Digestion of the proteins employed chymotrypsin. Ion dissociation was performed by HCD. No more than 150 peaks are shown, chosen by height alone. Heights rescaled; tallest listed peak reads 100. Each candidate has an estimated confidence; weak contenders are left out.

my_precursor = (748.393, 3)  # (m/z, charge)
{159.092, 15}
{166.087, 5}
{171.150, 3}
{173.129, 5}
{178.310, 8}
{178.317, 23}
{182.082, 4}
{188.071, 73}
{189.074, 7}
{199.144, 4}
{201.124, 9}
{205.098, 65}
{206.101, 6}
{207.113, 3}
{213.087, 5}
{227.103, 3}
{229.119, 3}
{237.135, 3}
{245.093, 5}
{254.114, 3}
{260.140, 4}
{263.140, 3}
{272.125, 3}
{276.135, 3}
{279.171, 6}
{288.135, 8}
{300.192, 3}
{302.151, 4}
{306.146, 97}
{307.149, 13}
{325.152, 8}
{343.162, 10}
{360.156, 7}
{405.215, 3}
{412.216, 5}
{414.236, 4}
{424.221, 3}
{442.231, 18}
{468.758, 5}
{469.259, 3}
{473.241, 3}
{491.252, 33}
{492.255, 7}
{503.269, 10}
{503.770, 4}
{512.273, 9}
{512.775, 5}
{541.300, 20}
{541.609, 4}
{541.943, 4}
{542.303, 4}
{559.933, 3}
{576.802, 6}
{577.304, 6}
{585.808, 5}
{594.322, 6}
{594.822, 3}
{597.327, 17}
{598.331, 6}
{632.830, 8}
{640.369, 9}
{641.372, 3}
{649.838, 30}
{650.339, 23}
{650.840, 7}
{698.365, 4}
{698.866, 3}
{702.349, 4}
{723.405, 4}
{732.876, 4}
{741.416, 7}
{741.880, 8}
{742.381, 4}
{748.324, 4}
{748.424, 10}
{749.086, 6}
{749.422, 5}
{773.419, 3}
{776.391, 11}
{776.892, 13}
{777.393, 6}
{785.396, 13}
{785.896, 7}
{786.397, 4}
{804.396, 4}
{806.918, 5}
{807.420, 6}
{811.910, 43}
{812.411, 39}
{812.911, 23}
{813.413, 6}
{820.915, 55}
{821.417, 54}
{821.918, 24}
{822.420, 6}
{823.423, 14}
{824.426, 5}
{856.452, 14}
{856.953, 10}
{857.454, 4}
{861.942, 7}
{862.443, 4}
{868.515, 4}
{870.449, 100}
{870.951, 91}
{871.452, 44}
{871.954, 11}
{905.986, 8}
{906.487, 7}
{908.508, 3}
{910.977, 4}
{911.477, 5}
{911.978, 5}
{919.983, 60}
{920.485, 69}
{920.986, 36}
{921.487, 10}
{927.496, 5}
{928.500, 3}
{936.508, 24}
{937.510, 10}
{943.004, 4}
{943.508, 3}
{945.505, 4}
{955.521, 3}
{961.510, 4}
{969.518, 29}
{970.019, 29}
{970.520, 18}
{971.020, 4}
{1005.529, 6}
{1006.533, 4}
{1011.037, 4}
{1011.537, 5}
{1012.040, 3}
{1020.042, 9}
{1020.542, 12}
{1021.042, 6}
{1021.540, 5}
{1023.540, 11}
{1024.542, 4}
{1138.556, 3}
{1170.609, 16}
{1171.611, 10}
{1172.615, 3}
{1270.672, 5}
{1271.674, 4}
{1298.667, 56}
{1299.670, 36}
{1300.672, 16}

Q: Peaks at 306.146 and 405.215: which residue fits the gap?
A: The residue matching the gap of 99.069 is valine (V), residue mass 99.068.

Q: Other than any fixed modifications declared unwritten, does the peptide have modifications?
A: None.

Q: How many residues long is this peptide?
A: Peptide length = 20 residues.

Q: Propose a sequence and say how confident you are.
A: VHRGFPEISFQPSSAVVVTW (prob. 0.99)

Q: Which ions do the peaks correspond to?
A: b16(2+) = 870.449, y2 = 306.146, b16(2+) isotope = 870.951, b17(2+) isotope = 920.485, y1 = 205.098, b17(2+) = 919.983, b11 = 1298.667, b15(2+) = 820.915, b15(2+) isotope = 821.417, b16(2+) 2nd isotope = 871.452, b15-18(2+) = 811.910, b15-18(2+) isotope = 812.411, b17(2+) 2nd isotope = 920.986, b11 isotope = 1299.670, b11(2+) = 649.838, b18(2+) = 969.518, b18(2+) isotope = 970.019, b15(2+) 2nd isotope = 821.918, b8 = 936.508, b11(2+) isotope = 650.339, b15-18(2+) 2nd isotope = 812.911, int. PSSAVV = 541.300, b18(2+) 2nd isotope = 970.520, int. PSSAV = 442.231, b5 = 597.327, b10 = 1170.609, b11 2nd isotope = 1300.672, immonium W = 159.092, b7 = 823.423, b14(2+) = 785.396, y2 isotope = 307.149, b14-18(2+) isotope = 776.892, b19(2+) isotope = 1020.542, b16(2+) 3rd isotope = 871.954, b14-18(2+) = 776.391, b9 = 1023.540, b10 isotope = 1171.611, b8 isotope = 937.510, int. PSSA = 343.162, b9-18(2+) = 503.269, b17(2+) 3rd isotope = 921.487, int. IS = 201.124, b19(2+) = 1020.042, b9(2+) = 512.273, b13(2+) = 741.880, y2-18 = 288.135, b16-17(2+) = 861.942, b11(2+) 2nd isotope = 650.840, b14(2+) isotope = 785.896, b15-18(2+) 3rd isotope = 813.413, y1 isotope = 206.101, b10-18(2+) = 576.802, b15(2+) 3rd isotope = 822.420, b14-18(2+) 2nd isotope = 777.393, b19(2+) 2nd isotope = 1021.042, b9-18 = 1005.529, b10-18(2+) isotope = 577.304, b5 isotope = 598.331, b9(2+) isotope = 512.775, b7 isotope = 824.426, int. IS-28 = 173.129, b8(2+) = 468.758, b17-18(2+) isotope = 911.477, y9-18 = 927.496, b19-18(2+) isotope = 1011.537, b19(2+) 3rd isotope = 1021.540, b7(2+) = 412.216, b17-18(2+) 2nd isotope = 911.978, a11 = 1270.672, b10(2+) = 585.808, int. PSSAVV isotope = 542.303, b9-18 isotope = 1006.533, b13(2+) isotope = 742.381, b17-18(2+) = 910.977, b18(2+) 3rd isotope = 971.020, b9 isotope = 1024.542, y9 = 945.505, b19-18(2+) = 1011.037, b16-17(2+) isotope = 862.443, b9-18(2+) isotope = 503.770, int. VV = 199.144, a11 isotope = 1271.674, b12(2+) = 698.365, b14(2+) 2nd isotope = 786.397, int. PEISFQ = 702.349, b13-18(2+) = 732.876, int. GFP = 302.151, y3 = 405.215, b2 = 237.135, a8 = 908.508, b19-18(2+) 2nd isotope = 1012.040, int. FQ = 276.135, b8(2+) isotope = 469.259, int. PSS-18 = 254.114, int. VV-28 = 171.150, int. PE = 227.103, y9-18 isotope = 928.500, b10 2nd isotope = 1172.615, int. VVT = 300.192, b12(2+) isotope = 698.866, int. PSS = 272.125

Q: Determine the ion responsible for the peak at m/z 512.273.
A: The peak at m/z 512.273 is the ion b9(2+), which here means the first 9 residues (VHRGFPEIS), charge 2+.

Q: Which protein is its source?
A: Nidogen-1 (NID1, P14543), residues 138 to 157.

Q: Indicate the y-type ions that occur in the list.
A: y1, y2, y3 and y9.

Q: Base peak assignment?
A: Assignment for m/z 870.449: b16(2+), i.e. the first 16 residues (VHRGFPEISFQPSSAV), charge 2+.